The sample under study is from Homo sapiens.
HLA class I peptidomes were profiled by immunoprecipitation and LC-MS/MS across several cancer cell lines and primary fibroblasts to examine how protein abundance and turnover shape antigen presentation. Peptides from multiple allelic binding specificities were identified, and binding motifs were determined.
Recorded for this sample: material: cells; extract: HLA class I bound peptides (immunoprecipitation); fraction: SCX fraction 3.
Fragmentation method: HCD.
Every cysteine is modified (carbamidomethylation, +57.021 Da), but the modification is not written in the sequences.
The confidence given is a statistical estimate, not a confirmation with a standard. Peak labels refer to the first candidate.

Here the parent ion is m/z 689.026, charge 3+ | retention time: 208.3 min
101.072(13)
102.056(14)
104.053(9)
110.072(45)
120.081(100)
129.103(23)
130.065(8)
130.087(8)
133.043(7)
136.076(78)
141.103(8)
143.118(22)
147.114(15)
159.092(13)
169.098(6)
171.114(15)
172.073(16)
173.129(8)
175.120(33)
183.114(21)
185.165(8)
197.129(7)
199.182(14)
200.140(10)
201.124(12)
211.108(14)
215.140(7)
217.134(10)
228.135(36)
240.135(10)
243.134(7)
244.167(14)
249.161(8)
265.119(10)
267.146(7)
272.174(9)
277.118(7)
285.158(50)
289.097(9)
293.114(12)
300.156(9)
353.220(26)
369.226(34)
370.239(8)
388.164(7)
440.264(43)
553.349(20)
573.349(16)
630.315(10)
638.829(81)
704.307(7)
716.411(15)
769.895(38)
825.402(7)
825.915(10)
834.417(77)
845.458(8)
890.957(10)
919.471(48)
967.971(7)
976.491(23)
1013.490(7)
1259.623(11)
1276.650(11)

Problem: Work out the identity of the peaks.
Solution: 175.120 y1; 573.349 y4; 1276.650 y10; 638.829 y10++; 769.895 y12++; 834.417 y13++; 890.957 y14++; 919.471 y15++; 976.491 y16++; 228.135 b2; 285.158 b3; 1259.623 y10-NH3; 630.315 y10-NH3++; 967.971 y16-NH3++; 211.108 b2-NH3; 267.146 b3-H2O; 200.140 a2; 143.118 internal GI-CO; 171.114 internal GI; 172.073 internal NG; 197.129 internal VP; 215.140 internal IE-CO; 243.134 internal IE; 265.119 internal EY-CO; 293.114 internal EY; 300.156 internal GIE; 704.307 internal PFMNVD; 102.056 Imm-E; 104.053 Imm-M; 120.081 Imm-F; 136.076 Imm-Y

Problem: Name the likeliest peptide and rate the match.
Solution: INGIEYVPFMNVDLRER
Estimated probability: 99%

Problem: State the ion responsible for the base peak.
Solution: You are looking at Imm-F at m/z 120.081, which corresponds to the immonium ion of phenylalanine.

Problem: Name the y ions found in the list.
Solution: y1, y4, y10, y12, y13, y14, y15 and y16.

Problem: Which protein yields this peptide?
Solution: Calpain-7 (CAPN7, Q9Y6W3), residues 218 to 234.